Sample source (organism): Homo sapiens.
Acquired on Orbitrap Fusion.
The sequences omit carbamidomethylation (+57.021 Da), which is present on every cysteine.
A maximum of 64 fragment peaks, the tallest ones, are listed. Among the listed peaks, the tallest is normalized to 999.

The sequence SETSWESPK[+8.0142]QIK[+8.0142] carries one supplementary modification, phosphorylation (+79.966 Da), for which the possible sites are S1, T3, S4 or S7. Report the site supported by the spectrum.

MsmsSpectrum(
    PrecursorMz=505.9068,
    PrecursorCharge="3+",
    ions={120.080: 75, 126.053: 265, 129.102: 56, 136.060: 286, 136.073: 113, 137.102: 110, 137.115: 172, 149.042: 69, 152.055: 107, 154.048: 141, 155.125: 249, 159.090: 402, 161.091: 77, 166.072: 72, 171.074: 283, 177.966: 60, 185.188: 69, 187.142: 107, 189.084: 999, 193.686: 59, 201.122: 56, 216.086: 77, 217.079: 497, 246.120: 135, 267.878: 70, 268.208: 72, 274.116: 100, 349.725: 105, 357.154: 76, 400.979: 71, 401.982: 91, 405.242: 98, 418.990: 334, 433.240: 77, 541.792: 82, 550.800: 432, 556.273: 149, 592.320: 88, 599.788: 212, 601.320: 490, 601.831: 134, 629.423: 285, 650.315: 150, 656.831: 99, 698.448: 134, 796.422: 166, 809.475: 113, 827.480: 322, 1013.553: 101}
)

ion(s): y8^2 at 556.273 and y6 at 796.422 | fits: S7 | does not fit: S4. Looking at y8^2 at 556.273, y9^2 at 599.788 and y6 at 796.422, the match is with S7, not with T3. With the modification on S7 there is a fit to b2 at 217.079, y9^2 at 599.788 and y6 at 796.422; with it on S1 there is not. The site of modification is S7; the peptide is SETSWES[+79.9663]PK[+8.0142]QIK[+8.0142].

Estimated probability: 99%
Assigned peaks:
  137.115 y1-H2O
  155.125 y1
  159.090 immonium W
  189.084 a2
  217.079 b2
  246.120 internal-SW-CO
  268.208 y2
  274.116 internal-SW
  349.725 y6-H3PO4^2
  550.800 y9-H3PO4^2
  556.273 y8^2
  599.788 y9^2
  601.320 y10-H3PO4^2
  601.831 y10-H3PO4^2 13C
  629.423 y5
  650.315 y10^2
  698.448 y6-H3PO4
  796.422 y6
  827.480 y7-H3PO4
  1013.553 y8-H3PO4